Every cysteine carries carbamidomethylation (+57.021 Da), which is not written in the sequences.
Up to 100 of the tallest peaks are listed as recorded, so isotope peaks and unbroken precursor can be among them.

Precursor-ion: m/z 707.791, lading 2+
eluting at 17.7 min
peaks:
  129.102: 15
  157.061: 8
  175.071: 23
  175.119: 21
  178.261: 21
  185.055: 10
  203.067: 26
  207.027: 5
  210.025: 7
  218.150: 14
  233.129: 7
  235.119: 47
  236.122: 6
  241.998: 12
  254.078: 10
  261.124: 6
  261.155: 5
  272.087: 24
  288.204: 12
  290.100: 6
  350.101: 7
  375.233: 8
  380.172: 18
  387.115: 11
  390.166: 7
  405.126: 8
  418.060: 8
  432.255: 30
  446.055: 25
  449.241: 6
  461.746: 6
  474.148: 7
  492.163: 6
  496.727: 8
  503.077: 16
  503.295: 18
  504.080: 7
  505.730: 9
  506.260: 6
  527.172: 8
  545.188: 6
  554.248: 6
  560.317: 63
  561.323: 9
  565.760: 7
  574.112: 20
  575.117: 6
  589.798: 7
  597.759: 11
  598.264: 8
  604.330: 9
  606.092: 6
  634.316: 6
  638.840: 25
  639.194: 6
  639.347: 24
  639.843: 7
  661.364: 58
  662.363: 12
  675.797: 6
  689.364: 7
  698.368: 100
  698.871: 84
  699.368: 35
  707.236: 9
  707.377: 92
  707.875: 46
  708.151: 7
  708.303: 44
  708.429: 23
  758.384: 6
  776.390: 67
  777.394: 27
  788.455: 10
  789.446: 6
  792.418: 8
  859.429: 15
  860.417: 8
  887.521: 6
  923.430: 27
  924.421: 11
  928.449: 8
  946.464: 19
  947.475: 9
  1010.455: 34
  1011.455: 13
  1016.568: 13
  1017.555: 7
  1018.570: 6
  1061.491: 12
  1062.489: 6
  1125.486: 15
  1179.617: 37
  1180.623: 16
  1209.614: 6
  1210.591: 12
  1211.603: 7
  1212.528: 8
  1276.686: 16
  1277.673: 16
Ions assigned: 175.071 is a2; 175.119 is y1; 185.055 is b2-H2O; 203.067 is b2; 272.087 is b3-H2O; 288.204 is y2; 290.100 is b3; 350.101 is internal-DSM[Oxidation]; 375.233 is y3; 387.115 is b4-H2O; 405.126 is b4; 432.255 is y4; 474.148 is b5-H2O; 492.163 is b5; 496.727 is y10-H2O++; 503.295 is y5; 505.730 is y10++; 554.248 is y11-H2O++; 560.317 is y6; 561.323 is y6 iso1; 597.759 is y12-H2O++; 598.264 is y12-H2O++ iso1; 639.194 is b6; 661.364 is y7; 662.363 is y7 iso1; 675.797 is precursor-CH4SO++; 758.384 is y8-H2O; 776.390 is y8; 777.394 is y8 iso1; 859.429 is y9-CH4SO; 923.430 is y9; 946.464 is y10-CH4SO; 947.475 is y10-CH4SO iso1; 1010.455 is y10; 1011.455 is y10 iso1; 1061.491 is y11-CH4SO; 1062.489 is y11-CH4SO iso1; 1125.486 is y11; 1212.528 is y12
Candidate: DSSDSM[Oxidation]DTGAGSIR - firm, 99%
Calculated mass: 1413.5678 Da
Backbone bonds with an ion: 12 of 13
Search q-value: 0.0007
Source protein: ATPase inhibitor, mitochondrial (Atp5if1, O35143)
Position in protein: 28-41
Taxon: Mus musculus
Precursor neutral mass: 1413.567 Da
Stretches of unproven order: D1-S2

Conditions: Source species: Mus musculus. The digesting enzyme was trypsin. These are HCD spectra acquired on Orbitrap Fusion Lumos.